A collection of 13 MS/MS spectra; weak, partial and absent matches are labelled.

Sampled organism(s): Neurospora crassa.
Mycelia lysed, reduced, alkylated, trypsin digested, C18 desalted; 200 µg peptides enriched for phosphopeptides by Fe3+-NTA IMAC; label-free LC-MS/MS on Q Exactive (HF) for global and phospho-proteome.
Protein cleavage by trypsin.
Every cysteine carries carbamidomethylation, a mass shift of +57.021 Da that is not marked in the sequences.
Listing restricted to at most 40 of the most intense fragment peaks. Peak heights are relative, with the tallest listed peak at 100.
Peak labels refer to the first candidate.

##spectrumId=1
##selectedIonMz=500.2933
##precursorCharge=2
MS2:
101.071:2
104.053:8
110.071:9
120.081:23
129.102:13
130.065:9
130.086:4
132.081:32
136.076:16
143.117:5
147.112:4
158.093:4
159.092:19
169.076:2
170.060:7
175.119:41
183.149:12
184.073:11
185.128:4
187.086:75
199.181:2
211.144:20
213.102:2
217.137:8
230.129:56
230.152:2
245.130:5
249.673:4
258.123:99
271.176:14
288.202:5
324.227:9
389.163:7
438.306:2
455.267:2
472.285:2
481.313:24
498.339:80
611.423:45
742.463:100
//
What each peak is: 175.119 is y1; 288.202 is y2; 498.339 is y4; 249.673 is y4^2; 611.423 is y5; 742.463 is y6; 258.123 is b2; 389.163 is b3; 158.093 is y1-NH3; 271.176 is y2-NH3; 481.313 is y4-NH3; 230.129 is a2; 183.149 is int LP-CO; 211.144 is int LP; 217.137 is int ML-CO; 245.130 is int ML; 324.227 is int LPL; 455.267 is int MLPL; 104.053 is imm. M; 159.092 is imm. W
Proposed sequence: AWMLPLLR
Confidence: 99%

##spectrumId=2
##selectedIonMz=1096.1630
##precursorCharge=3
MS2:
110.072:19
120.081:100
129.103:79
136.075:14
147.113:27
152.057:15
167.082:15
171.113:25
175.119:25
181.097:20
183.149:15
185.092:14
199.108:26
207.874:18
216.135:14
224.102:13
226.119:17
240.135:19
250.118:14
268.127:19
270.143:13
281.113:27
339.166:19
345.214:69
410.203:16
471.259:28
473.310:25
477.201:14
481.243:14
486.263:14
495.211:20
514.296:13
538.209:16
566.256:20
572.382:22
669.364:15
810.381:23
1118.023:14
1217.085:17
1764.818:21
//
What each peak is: 147.113 is y1; 345.214 is y3; 473.310 is y4; 572.382 is y5; 1764.818 is y16; 1118.023 is y21^2; 1217.085 is y23^2; 810.381 is b17^2; 129.103 is y1-H2O; 471.259 is int PSASK; 120.081 is imm. F
Proposed sequence: SSS[+79.9663]PTAAATPTPSASKPSSGFDDDAWDVKPTK
Confidence: 35%
Not ruled out: S[+79.9663]SSPTAAATPTPSASKPSSGFDDDAWDVKPTK (15%); SSSPTAAAT[+79.9663]PTPSASKPSSGFDDDAWDVKPTK (15%); SS[+79.9663]SPTAAATPTPSASKPSSGFDDDAWDVKPTK (10%); something else (25%)
The fragments leave the site open.

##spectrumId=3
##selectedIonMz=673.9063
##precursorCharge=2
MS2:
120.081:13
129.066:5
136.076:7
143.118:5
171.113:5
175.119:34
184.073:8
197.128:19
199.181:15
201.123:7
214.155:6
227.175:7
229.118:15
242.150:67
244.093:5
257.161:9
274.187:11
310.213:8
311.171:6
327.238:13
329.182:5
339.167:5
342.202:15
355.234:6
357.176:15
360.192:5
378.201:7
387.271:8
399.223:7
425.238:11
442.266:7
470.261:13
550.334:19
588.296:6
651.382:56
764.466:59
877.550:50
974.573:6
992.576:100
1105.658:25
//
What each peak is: 175.119 is y1; 274.187 is y2; 387.271 is y3; 550.334 is y4; 651.382 is y5; 764.466 is y6; 877.550 is y7; 992.576 is y8; 1105.658 is y9; 129.066 is b2; 242.150 is b3; 355.234 is b4; 470.261 is b5; 257.161 is y2-NH3; 974.573 is y8-H2O; 214.155 is a3; 327.238 is a4; 442.266 is a5; 143.118 is int GL-CO; 171.113 is int GL; 199.181 is int LI-CO; 201.123 is int ID-CO; 227.175 is int LI; 229.118 is int ID; 342.202 is int LID; 360.192 is int LTY-H2O; 378.201 is int LTY; 399.223 is int GLID; 136.076 is imm. Y
Proposed sequence: AGLIDLLTYIVR
Confidence: 99%

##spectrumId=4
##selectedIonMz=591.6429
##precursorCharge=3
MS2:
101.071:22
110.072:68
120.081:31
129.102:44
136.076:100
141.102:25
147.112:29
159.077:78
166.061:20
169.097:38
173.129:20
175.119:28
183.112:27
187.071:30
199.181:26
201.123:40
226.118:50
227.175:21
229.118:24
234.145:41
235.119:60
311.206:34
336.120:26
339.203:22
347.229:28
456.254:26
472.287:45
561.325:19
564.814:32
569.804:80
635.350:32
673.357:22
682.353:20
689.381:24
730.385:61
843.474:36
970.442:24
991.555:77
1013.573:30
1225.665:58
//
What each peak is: 175.119 is y1; 472.287 is y4; 635.350 is y5; 991.555 is y9; 564.814 is y10^2; 1225.665 is y11; 229.118 is b2; 201.123 is a2; 336.120 is int DGY; 110.072 is imm. H; 136.076 is imm. Y
Proposed sequence: IDGYVPHGSLVYPLSR
Confidence: 90%
Likely also present: DALRPECQLQDVLSK, 3+, precursor 591.31. Ions: 147.112 is y1; 187.071 is b2; 234.145 is y2; 347.229 is y3; 456.254 is b4; 561.325 is y5; 682.353 is b6; 689.381 is y6; 970.442 is b8

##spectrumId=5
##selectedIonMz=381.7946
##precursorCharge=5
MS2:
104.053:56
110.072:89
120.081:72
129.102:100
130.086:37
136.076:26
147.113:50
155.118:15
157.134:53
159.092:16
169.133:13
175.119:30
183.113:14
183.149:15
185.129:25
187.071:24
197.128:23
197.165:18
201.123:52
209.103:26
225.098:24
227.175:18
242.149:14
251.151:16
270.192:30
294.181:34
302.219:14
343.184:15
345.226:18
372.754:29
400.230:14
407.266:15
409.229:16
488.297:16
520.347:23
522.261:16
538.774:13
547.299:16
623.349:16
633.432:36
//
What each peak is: 147.113 is y1; 538.774 is y10^2; 185.129 is b2; 242.149 is b3; 129.102 is y1-H2O; 130.086 is y1-NH3; 201.123 is y2-NH3; 157.134 is a2; 187.071 is int GE; 209.103 is int HA; 225.098 is int SH; 104.053 is imm. M; 110.072 is imm. H; 120.081 is imm. F
Proposed sequence: ALGEVMDLSHAAHFAHAK
Confidence: 60%
Not ruled out: something else (40%)

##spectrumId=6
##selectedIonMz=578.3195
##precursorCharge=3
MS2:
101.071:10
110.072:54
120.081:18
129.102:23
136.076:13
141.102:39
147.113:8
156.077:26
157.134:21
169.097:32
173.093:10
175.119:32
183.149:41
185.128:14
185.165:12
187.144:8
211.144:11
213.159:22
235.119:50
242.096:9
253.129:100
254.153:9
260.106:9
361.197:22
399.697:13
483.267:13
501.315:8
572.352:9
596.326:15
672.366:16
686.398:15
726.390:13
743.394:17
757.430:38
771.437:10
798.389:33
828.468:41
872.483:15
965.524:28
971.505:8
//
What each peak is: 175.119 is y1; 501.315 is y5; 572.352 is y6; 686.398 is y7; 757.430 is y8; 828.468 is y9; 965.524 is y10; 483.267 is y10^2; 726.390 is y15^2; 169.097 is b2; 141.102 is a2; 101.071 is imm. Q; 110.072 is imm. H
Proposed sequence: APIGTLSQHAANAAALAR
Confidence: 99%

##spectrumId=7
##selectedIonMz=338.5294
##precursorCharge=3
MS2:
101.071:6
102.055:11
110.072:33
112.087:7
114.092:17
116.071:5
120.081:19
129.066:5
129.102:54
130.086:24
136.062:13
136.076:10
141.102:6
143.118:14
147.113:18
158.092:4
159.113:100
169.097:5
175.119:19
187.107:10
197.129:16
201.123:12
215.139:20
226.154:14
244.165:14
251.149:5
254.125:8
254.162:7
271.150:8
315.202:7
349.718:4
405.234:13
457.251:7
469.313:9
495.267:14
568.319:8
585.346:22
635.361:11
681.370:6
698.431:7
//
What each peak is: 147.113 is y1; 315.202 is y3; 585.346 is y5; 698.431 is y6; 349.718 is y6^2; 187.107 is b2; 129.102 is y1-H2O; 130.086 is y1-NH3; 201.123 is y2-NH3; 568.319 is y5-NH3; 405.234 is y7-H2O^2; 169.097 is b2-H2O; 681.370 is b6-H2O; 159.113 is a2; 254.162 is int RP; 271.150 is int NR; 102.055 is imm. E; 112.087 is imm. R-NH3
Proposed sequence: SVELNRPAK
Confidence: 98%

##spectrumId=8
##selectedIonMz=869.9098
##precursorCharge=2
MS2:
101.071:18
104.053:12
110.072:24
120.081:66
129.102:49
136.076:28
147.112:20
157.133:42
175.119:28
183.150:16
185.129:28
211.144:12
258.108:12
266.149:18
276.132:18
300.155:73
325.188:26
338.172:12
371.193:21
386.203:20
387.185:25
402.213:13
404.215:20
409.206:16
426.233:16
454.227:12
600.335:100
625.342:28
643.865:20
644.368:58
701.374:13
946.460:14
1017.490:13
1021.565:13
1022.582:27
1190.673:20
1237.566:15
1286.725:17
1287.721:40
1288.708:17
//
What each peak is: 147.112 is y1; 404.215 is y3; 600.335 is y5; 701.374 is y6; 946.460 is y8; 1017.490 is y9; 1237.566 is y11; 185.129 is b2; 300.155 is b3; 371.193 is b4; 129.102 is y1-H2O; 386.203 is y3-H2O; 387.185 is y3-NH3; 157.133 is a2; 258.108 is int QE; 325.188 is int PVQ; 426.233 is int TPVQ; 454.227 is int PVQE; 101.071 is imm. Q; 104.053 is imm. M; 136.076 is imm. Y
Proposed sequence: ALDAMGYANMTPVQEK
Confidence: 99%

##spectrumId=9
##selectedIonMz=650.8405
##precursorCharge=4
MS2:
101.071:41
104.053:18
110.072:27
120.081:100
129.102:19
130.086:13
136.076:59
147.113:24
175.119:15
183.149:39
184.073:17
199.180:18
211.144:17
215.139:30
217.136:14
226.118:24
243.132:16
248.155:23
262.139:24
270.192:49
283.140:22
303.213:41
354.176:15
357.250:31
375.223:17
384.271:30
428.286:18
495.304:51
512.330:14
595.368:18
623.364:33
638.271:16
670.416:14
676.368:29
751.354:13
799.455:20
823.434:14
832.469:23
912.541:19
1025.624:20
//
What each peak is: 147.113 is y1; 262.139 is y2; 375.223 is y3; 676.368 is y6; 823.434 is y7; 270.192 is b2; 495.304 is b4; 248.155 is b4^2; 623.364 is b5; 129.102 is y1-H2O; 130.086 is y1-NH3; 175.119 is b3-H2O^2; 595.368 is a5; 183.149 is int LP-CO; 211.144 is int LP; 226.118 is int PQ; 283.140 is int QPG; 354.176 is int PQQ; 638.271 is int PGQMSH; 101.071 is imm. Q; 104.053 is imm. M; 110.072 is imm. H; 120.081 is imm. F; 136.076 is imm. Y
Proposed sequence: RLPQQPGQMSHILQYFGMLLDK
Confidence: 90%

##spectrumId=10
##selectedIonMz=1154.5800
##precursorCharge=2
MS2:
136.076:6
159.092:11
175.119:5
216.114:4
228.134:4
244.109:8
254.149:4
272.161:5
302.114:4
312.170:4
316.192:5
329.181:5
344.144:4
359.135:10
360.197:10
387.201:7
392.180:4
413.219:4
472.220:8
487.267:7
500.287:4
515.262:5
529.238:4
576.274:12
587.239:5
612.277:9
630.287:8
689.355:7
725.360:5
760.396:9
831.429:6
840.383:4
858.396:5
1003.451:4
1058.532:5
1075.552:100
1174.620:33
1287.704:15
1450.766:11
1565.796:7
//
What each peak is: 175.119 is y1; 360.197 is y3; 576.274 is y5; 689.355 is y6; 760.396 is y7; 831.429 is y8; 1075.552 is y10; 1174.620 is y11; 1287.704 is y12; 1450.766 is y13; 1565.796 is y14; 272.161 is b3; 329.181 is b4; 515.262 is b5; 630.287 is b6; 858.396 is b8; 472.220 is y4-NH3; 1058.532 is y10-NH3; 254.149 is b3-H2O; 612.277 is b6-H2O; 725.360 is b7-H2O; 840.383 is b8-H2O; 1003.451 is b9-H2O; 487.267 is a5; 216.114 is int GW-CO; 228.134 is int GLG; 244.109 is int GW; 302.114 is int WD; 344.144 is int DLD; 359.135 is int GWD; 387.201 is int PFAA; 392.180 is int LDY; 500.287 is int PFAAI; 136.076 is imm. Y; 159.092 is imm. W
Proposed sequence: TGLGWDLDYIVPFAAISEQGR
Confidence: 99%

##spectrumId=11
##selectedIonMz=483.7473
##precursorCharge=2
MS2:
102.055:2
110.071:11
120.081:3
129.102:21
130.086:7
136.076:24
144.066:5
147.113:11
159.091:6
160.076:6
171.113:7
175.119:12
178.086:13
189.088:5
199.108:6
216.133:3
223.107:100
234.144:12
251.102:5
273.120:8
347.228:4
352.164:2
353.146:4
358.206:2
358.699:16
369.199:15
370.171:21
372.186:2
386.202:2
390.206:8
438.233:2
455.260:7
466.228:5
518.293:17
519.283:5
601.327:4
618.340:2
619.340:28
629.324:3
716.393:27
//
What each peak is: 147.113 is y1; 234.144 is y2; 347.228 is y3; 518.293 is y5; 619.340 is y6; 716.393 is y7; 358.699 is y7^2; 251.102 is b2; 129.102 is y1-H2O; 130.086 is y1-NH3; 216.133 is y2-H2O; 601.327 is y6-H2O; 223.107 is a2; 171.113 is int PT-CO; 199.108 is int PT; 273.120 is int TGN; 370.171 is int PTGN; 372.186 is int GNIS; 386.202 is int TGNI; 136.076 is imm. Y
Proposed sequence: SYPTGNISK
Confidence: 99%

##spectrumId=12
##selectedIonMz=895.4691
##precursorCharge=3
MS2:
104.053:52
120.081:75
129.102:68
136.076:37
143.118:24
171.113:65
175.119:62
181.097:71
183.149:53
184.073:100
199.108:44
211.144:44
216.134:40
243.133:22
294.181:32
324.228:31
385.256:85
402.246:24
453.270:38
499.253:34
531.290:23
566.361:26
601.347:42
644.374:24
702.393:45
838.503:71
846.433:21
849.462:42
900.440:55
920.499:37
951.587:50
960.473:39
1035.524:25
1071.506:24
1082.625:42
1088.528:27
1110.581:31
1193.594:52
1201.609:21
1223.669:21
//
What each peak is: 175.119 is y1; 402.246 is y3; 531.290 is y4; 644.374 is y5; 846.433 is y7; 960.473 is y8; 1088.528 is y9; 1201.609 is y10; 171.113 is b2; 900.440 is b8; 499.253 is b9^2; 1110.581 is b10; 1223.669 is b11; 1071.506 is y9-NH3; 143.118 is a2; 324.228 is int PIL; 453.270 is int LEPI; 120.081 is imm. F
Proposed sequence: AVDRDTLEPILFLLQNSDIEVQR
Confidence: 90%

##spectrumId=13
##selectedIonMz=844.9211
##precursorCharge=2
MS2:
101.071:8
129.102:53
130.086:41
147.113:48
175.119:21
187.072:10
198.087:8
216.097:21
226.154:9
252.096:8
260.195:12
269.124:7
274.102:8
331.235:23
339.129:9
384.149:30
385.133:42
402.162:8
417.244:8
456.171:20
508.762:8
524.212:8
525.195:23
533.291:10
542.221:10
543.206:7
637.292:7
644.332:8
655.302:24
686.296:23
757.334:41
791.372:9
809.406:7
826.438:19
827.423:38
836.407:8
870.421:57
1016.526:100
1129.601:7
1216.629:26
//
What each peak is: 147.113 is y1; 260.195 is y2; 331.235 is y3; 533.291 is y5; 791.372 is y7; 1016.526 is y9; 508.762 is y9^2; 1129.601 is y10; 1216.629 is y11; 644.332 is y12^2; 216.097 is b2; 402.162 is b4; 129.102 is y1-H2O; 130.086 is y1-NH3; 198.087 is b2-H2O; 269.124 is b3-H2O; 384.149 is b4-H2O; 385.133 is b4-NH3; 456.171 is b5-NH3; 542.221 is b6-H2O; 543.206 is b6-NH3; 655.302 is b7-H2O; 101.071 is a1; 836.407 is parent-NH3^2; 187.072 is int AD; 226.154 is int PK; 274.102 is int SAD; 686.296 is int PKEESD
Proposed sequence: QSADASLPKEESDAIK
Confidence: 99%